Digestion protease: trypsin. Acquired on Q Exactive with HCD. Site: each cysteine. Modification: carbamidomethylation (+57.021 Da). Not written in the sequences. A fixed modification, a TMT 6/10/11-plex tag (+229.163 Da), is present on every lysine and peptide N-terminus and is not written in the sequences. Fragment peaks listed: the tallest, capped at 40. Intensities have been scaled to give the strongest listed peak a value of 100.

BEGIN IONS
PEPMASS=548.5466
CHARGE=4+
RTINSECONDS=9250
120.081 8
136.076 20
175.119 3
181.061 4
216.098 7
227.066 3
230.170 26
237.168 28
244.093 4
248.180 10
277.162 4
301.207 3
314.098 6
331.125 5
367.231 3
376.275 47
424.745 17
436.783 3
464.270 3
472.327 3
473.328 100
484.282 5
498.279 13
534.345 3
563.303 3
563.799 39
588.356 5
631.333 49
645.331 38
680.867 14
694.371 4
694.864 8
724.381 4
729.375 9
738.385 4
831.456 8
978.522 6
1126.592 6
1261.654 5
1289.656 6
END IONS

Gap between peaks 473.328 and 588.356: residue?
Observed 115.028, residue mass 115.027, matched to aspartate (D).

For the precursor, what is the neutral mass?
Applying (m/z − 1.00728) × 4 yields 2190.157 Da.

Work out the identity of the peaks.
  376.275 y1 +K
  473.328 y2 +P
  237.168 y2 2+
  588.356 y3 +D
  301.207 b1 +A
  464.270 b2 +Y
  367.231 b4 2+ +LR
  424.745 b5 2+ +D
  498.279 b6 2+ +F
  1126.592 b7 +M
  563.799 b7 2+
  1289.656 b8 +Y
  645.331 b8 2+
  694.864 b9 2+ +V
  738.385 b10 2+ +S
  831.456 b5-NH3
  978.522 b6-NH3
  729.375 b10-H2O 2+
  1261.654 a8
  216.098 internal SQ
  244.093 internal QD
  331.125 internal SQD
  120.081 immonium F
  136.076 immonium Y
  230.170 whole tag

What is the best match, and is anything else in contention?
{"AYLRDFMYVSQDPK": "very strong"}

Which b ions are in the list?
b1, b2, b4, b5, b6, b7, b8, b9 and b10.

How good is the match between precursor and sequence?
From the calculated m/z, 548.5460, an error of +1.1 ppm follows.

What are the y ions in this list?
y1, y2 and y3.